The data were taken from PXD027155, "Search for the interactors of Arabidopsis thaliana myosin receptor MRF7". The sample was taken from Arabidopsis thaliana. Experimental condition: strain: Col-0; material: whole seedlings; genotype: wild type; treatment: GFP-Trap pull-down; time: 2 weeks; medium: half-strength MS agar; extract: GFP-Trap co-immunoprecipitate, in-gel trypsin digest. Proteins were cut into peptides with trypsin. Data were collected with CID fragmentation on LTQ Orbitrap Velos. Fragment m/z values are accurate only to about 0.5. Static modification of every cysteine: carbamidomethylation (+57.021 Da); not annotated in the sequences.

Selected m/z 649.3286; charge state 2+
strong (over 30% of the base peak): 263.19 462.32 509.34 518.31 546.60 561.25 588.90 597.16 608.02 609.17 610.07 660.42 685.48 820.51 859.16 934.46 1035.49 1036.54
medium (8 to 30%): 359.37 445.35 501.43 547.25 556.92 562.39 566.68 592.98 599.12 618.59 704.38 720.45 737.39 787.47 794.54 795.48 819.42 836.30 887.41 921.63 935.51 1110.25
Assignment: FDTNCVVTTLK
Chance of being right: 99%
Close rivals: none in contention
Theoretical neutral mass: 1296.6384 Da
Precursor error: +3.3 ppm
Order taken from the database: F1-D2, T8-K11
Identified fragments: 561.25: y5 | 462.32: y4 | 820.51: y7 | 1035.49: y9 | 660.42: y6 | 934.46: y8 | 263.19: b2 | 518.31: y9++ | 1036.54: y9 iso1 | 836.30: b7 | 562.39: y5 iso1 | 737.39: b6 | 935.51: y8 iso1